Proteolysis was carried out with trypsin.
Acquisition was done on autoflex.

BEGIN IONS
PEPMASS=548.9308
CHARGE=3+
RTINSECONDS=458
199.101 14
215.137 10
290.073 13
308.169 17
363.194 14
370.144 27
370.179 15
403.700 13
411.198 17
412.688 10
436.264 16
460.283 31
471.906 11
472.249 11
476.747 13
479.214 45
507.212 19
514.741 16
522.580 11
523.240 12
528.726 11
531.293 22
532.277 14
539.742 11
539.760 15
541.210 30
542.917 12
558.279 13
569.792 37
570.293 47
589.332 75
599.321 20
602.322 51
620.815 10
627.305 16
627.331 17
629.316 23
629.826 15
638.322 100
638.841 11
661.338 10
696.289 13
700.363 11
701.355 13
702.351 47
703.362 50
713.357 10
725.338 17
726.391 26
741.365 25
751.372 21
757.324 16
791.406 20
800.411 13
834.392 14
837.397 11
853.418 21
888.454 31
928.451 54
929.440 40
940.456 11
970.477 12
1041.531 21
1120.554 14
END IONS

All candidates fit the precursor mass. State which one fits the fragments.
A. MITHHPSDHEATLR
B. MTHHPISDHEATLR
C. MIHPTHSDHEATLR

Option B. b and y ions matched in the spectrum: 4 for A, 8 for B and 4 for C.

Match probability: 99%
Identified fragments: y4 (460.283), y5 (589.332), y6 (726.391), y8 (928.451), y9 (1041.531), y10(2+) (569.792), y11(2+) (638.322), b4 (507.212), y10-18 (1120.554), y11-18(2+) (629.316), a4 (479.214), y10(2+) isotope (570.293)